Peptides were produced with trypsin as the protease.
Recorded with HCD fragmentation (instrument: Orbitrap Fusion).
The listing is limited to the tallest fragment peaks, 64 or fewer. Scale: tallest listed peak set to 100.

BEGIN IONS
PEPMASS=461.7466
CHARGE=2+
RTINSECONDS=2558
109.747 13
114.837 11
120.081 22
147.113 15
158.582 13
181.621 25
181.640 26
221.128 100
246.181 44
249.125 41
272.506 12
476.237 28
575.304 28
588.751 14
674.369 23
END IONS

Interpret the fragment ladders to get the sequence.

Precursor (2+) at m/z 461.7466: neutral mass 921.479 Da.

y-ion ladder, read starting at the C-terminus, from H2O plus a proton (19.018):
y1 147.113: +128.095 = K
y2 246.181: +99.068 = V
y4 476.237: +230.056 = perhaps D + D
y5 575.304: +99.067 = V
y6 674.369: +99.065 = V
Last y ion to MH+: 248.12 = possibly F + T (order not shown)

The steps fix {248.12}VV{230.056}VK, where a mass stands for residues that they leave open.

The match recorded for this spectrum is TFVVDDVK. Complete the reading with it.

TF weighs 248.116, for the gap of 248.12.
DD weighs 230.054, for the gap of 230.056.
Total: 921.481 Da calculated, 921.479 Da from the precursor.

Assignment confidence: 99%
Peaks accounted for: 221.128 [a2+] | 246.181 [y2+] | 249.125 [b2+] | 575.304 [y5+] | 476.237 [y4+] | 674.369 [y6+] | 120.081 [Imm-F] | 147.113 [y1+]